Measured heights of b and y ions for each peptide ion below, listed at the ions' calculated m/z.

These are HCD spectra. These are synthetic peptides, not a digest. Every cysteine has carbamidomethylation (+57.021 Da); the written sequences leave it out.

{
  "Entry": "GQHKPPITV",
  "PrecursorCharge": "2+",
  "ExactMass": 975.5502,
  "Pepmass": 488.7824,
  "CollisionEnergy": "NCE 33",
  "msms": [[859.478,29,"b8"],[791.477,167,"y7"],[758.431,173,"b7"],[654.419,249,"y6"],[645.347,42,"b6"],[548.294,209,"b5"],[526.324,1000,"y5"],[460.272,17,"y8(2+)"],[451.241,437,"b4"],[430.243,76,"b8(2+)"],[429.271,75,"y4"],[396.242,267,"y7(2+)"],[379.719,197,"b7(2+)"],[332.218,8,"y3"],[323.177,320,"b6(2+)"],[323.146,291,"b3"],[274.651,171,"b5(2+)"],[219.134,772,"y2"],[186.087,280,"b2"],[118.086,151,"y1"],[110.071,281,"imm H"]]
}

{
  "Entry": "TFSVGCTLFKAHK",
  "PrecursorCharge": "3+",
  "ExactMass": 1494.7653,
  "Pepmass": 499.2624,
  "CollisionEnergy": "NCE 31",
  "msms": [[1061.556,170,"y9"],[844.504,140,"y7"],[697.866,113,"y12(2+)"],[630.372,116,"y5"],[624.332,1000,"y11(2+)"],[580.816,218,"y10(2+)"],[531.282,493,"y9(2+)"],[483.304,104,"y4"],[315.690,53,"y5(2+)"],[284.172,83,"y2"],[249.123,299,"b2"],[147.113,295,"y1"]]
}

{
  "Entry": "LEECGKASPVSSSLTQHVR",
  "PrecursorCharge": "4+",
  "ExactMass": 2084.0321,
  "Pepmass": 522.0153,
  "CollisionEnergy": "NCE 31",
  "msms": [[1014.533,470,"y9"],[927.501,296,"y8"],[840.469,257,"y7"],[753.437,295,"y6"],[657.990,609,"y18(3+)"],[649.347,229,"y12(2+)"],[640.353,1000,"y5"],[614.976,771,"y17(3+)"],[605.831,441,"y11(2+)"],[571.962,224,"y16(3+)"],[557.304,292,"y10(2+)"],[539.305,433,"y4"],[507.770,924,"y9(2+)"],[464.254,543,"y8(2+)"],[438.200,152,"b8(2+)"],[433.233,161,"y12(3+)"],[420.738,231,"y7(2+)"],[411.246,368,"y3"],[404.223,269,"y11(3+)"],[274.187,285,"y2"],[243.134,998,"b2"],[175.119,635,"y1"]]
}

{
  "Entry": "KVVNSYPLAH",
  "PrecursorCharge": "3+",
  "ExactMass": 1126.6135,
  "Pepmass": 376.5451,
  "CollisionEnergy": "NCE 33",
  "msms": [[691.377,3,"b6"],[600.314,3,"y5"],[528.314,110,"b5"],[441.282,31,"b4"],[437.251,319,"y4"],[340.198,120,"y3"],[327.239,62,"b3"],[228.171,31,"b2"],[227.114,551,"y2"],[221.145,3,"b4(2+)"],[219.129,183,"y4(2+)"],[156.077,1000,"y1"]]
}

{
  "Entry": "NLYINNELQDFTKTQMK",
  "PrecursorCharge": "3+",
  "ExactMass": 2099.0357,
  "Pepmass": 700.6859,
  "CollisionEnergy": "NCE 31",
  "msms": [[1368.683,53,"y11"],[1239.640,293,"y10"],[1126.556,372,"y9"],[998.498,504,"y8"],[936.962,692,"y15(2+)"],[883.471,292,"y7"],[855.430,561,"y14(2+)"],[798.888,701,"y13(2+)"],[741.867,202,"y12(2+)"],[736.402,208,"y6"],[684.845,127,"y11(2+)"],[635.354,144,"y5"],[620.324,135,"y10(2+)"],[507.260,411,"y4"],[406.212,117,"y3"],[391.198,716,"b3"],[278.153,287,"y2"],[228.134,810,"b2"],[147.113,232,"y1"],[136.075,1000,"imm Y"]]
}

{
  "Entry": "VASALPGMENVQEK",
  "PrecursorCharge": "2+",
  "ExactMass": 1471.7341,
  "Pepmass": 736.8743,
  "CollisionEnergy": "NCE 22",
  "msms": [[1326.636,13,"b13"],[1302.636,18,"y12"],[1215.604,11,"y11"],[1144.567,55,"y10"],[1069.535,12,"b11"],[1031.483,1000,"y9"],[934.430,32,"y8"],[856.423,10,"b9"],[746.368,18,"y6"],[727.381,62,"b8"],[651.822,34,"y12(2+)"],[572.787,43,"y10(2+)"],[539.319,13,"b6"],[516.245,143,"y9(2+)"],[442.266,379,"b5"],[404.214,15,"y3"],[329.182,90,"b4"],[276.155,16,"y2"],[258.145,29,"b3"],[171.113,20,"b2"],[147.113,47,"y1"]]
}

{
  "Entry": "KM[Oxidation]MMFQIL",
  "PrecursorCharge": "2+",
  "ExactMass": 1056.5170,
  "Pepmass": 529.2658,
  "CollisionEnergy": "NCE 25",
  "msms": [[926.430,262,"b7"],[813.346,1000,"b6"],[782.394,4,"y6"],[685.287,261,"b5"],[538.219,217,"b4"],[520.313,6,"y4"],[463.718,49,"b7(2+)"],[407.178,368,"b3"],[407.176,368,"b6(2+)"],[373.245,16,"y3"],[343.147,70,"b5(2+)"],[276.138,92,"b2"],[245.186,280,"y2"],[132.102,195,"y1"]]
}

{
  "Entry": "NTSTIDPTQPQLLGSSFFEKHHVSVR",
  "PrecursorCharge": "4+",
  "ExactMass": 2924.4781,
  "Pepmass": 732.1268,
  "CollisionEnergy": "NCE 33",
  "msms": [[1629.850,36,"y14"],[1516.766,61,"y13"],[1147.606,129,"y20(2+)"],[1138.612,53,"y9"],[1099.079,41,"y19(2+)"],[1048.555,66,"y18(2+)"],[991.543,57,"y8"],[984.526,1000,"y17(2+)"],[958.448,46,"b9"],[936.000,86,"y16(2+)"],[871.970,236,"y15(2+)"],[862.501,101,"y7"],[815.428,448,"y14(2+)"],[765.406,178,"y20(3+)"],[758.886,589,"y13(2+)"],[734.406,262,"y6"],[733.055,36,"y19(3+)"],[730.376,105,"y12(2+)"],[686.860,53,"y11(2+)"],[656.687,273,"y17(3+)"],[643.344,65,"y10(2+)"],[632.289,122,"b6"],[597.347,214,"y5"],[517.262,39,"b5"],[460.288,96,"y4"],[431.754,45,"y7(2+)"],[404.178,43,"b4"],[367.706,71,"y6(2+)"],[361.219,123,"y3"],[299.177,27,"y5(2+)"],[216.098,469,"b2"],[175.119,157,"y1"]]
}

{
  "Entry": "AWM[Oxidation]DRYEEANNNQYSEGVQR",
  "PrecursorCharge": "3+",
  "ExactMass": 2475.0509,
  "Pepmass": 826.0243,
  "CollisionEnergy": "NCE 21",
  "msms": [[1510.602,37,"b12"],[1396.559,70,"b11"],[1308.593,49,"y11"],[1282.516,161,"b10"],[1194.550,87,"y10"],[1168.473,187,"b9"],[1151.477,43,"b19(2+)"],[1109.974,80,"y18(2+)"],[1097.436,172,"b8"],[1087.448,73,"b18(2+)"],[1080.507,153,"y9"],[1037.913,30,"b17(2+)"],[1036.457,36,"y17(2+)"],[1009.403,88,"b16(2+)"],[968.393,130,"b7"],[966.464,265,"y8"],[944.881,59,"b15(2+)"],[901.365,310,"b14(2+)"],[838.405,1000,"y7"],[819.834,760,"b13(2+)"],[819.361,60,"y14(2+)"],[755.804,332,"b12(2+)"],[754.840,59,"y13(2+)"],[698.783,231,"b11(2+)"],[690.319,125,"y12(2+)"],[675.342,821,"y6"],[654.800,171,"y11(2+)"],[641.761,142,"b10(2+)"],[597.779,134,"y10(2+)"],[588.310,227,"y5"],[584.740,113,"b9(2+)"],[549.221,110,"b8(2+)"],[540.757,95,"y9(2+)"],[484.700,25,"b7(2+)"],[483.736,62,"y8(2+)"],[459.267,367,"y4"],[419.706,22,"y7(2+)"],[402.246,38,"y3"],[303.178,286,"y2"],[258.124,80,"b2"],[175.119,140,"y1"]]
}

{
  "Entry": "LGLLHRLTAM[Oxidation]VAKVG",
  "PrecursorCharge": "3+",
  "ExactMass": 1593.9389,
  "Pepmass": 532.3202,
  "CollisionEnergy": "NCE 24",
  "msms": [[760.461,167,"b14(2+)"],[741.435,297,"y14(2+)"],[712.924,250,"y13(2+)"],[710.927,344,"b13(2+)"],[691.381,116,"y7"],[656.382,523,"y12(2+)"],[646.879,710,"b12(2+)"],[611.360,184,"b11(2+)"],[599.840,1000,"y11(2+)"],[561.826,124,"b10(2+)"],[531.310,191,"y10(2+)"],[488.309,87,"b9(2+)"],[452.790,125,"b8(2+)"],[402.266,74,"b7(2+)"],[397.281,115,"b4"],[284.197,340,"b3"],[175.108,341,"y2"],[171.113,304,"b2"]]
}

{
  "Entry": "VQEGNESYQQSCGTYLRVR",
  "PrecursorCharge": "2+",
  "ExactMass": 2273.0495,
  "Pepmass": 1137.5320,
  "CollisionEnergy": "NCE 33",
  "msms": [[1111.568,59,"y9"],[1087.998,45,"y18(2+)"],[1023.969,178,"y17(2+)"],[959.447,1000,"y16(2+)"],[930.937,96,"y15(2+)"],[907.379,37,"b8"],[873.915,60,"y14(2+)"],[864.505,37,"y7"],[809.394,771,"y13(2+)"],[765.878,117,"y12(2+)"],[744.316,36,"b7"],[706.436,37,"y5"],[657.284,97,"b6"],[357.177,44,"b3"],[274.187,155,"y2"],[228.134,202,"b2"],[175.119,451,"y1"]]
}